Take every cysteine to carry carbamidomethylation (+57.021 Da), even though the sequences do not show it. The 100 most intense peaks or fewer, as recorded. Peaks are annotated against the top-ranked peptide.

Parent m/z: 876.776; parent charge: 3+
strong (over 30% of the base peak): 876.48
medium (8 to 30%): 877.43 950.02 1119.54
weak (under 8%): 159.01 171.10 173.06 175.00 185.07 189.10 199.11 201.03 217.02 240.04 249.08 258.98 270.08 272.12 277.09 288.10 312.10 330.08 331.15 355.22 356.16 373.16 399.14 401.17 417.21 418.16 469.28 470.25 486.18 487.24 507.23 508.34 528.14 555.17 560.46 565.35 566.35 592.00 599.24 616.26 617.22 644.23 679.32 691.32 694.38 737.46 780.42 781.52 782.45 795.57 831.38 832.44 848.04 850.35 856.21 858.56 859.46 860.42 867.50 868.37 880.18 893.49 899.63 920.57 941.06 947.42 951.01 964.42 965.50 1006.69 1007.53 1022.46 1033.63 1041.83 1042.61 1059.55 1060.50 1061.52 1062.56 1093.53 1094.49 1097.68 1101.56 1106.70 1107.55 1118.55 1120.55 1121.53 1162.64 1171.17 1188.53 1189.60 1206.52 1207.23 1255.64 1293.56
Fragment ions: 355.22 -> y3, 565.35 -> y5, 694.38 -> y6, 1022.46 -> y10, 1119.54 -> y11, 560.46 -> y11++, 1255.64 -> y12, 856.21 -> y16++, 899.63 -> y17++, 950.02 -> y18++, 1006.69 -> y19++, 1106.70 -> y21++, 1171.17 -> y22++, 1206.52 -> y23++, 217.02 -> b2, 288.10 -> b3, 417.21 -> b4, 617.22 -> b6, 831.38 -> b8, 1188.53 -> b23++, 850.35 -> y8-H2O, 1101.56 -> y11-H2O, 270.08 -> b3-H2O, 399.14 -> b4-H2O, 528.14 -> b5-H2O, 599.24 -> b6-H2O, 189.10 -> a2, 566.35 -> y5 iso1, 1120.55 -> y11 iso1
Top candidate: SEAEEAITSFNGHK(+8)PPGSSEPITVK(+8)
Confidence: high
Chemical formula: C101[13C]12H178N26[15N]4O41; Explained intensity: 26%; Protein: ELAV-like protein 1 (ELAVL1, Q15717); Residues the ladder does not order: S1-E2, E5-A6, F10-H13, P16-S19, P21-I22, V24-K25

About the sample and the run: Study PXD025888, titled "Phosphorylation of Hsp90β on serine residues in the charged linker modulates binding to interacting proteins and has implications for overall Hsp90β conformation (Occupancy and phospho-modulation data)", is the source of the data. The sample derives from Homo sapiens. The spectra were recorded on Orbitrap Fusion. Low-resolution MS/MS; allow 0.5 m/z on fragment masses.